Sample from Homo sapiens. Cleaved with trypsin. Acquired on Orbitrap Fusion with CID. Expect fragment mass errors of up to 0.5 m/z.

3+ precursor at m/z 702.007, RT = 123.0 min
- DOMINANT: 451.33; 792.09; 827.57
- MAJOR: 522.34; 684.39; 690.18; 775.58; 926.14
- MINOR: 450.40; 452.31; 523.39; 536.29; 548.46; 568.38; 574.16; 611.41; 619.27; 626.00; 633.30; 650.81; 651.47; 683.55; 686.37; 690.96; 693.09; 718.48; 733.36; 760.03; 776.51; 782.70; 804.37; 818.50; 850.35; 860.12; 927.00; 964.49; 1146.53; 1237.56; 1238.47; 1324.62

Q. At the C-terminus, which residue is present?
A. Lysine, symbol K.

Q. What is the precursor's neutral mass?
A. The neutral mass is 2102.999 Da, from (m/z − 1.00728) × 3.

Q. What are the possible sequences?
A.
1) (+42.01)-TLESIM(+15.99)AC(+57.02)C(+57.02)LSEEAK(+304.21) 0.99

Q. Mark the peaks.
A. y1+ 451.33; y1+ M+1 452.31; y2+ 522.34; y2+ M+1 523.39; b5-H2O+ 568.38; b10++ 619.27; y3-H2O+ 633.30; y8++ 650.81; y3+ 651.47; y9++ 686.37; b12-H2O++ 718.48; b6+ 733.36; y10++ 760.03; b13++ 792.09; b7+ 804.37; b14-H2O++ 818.50; b14++ 827.57; y12++ 860.12; b8+ 964.49; b10+ 1237.56; b10+ M+1 1238.47; b11+ 1324.62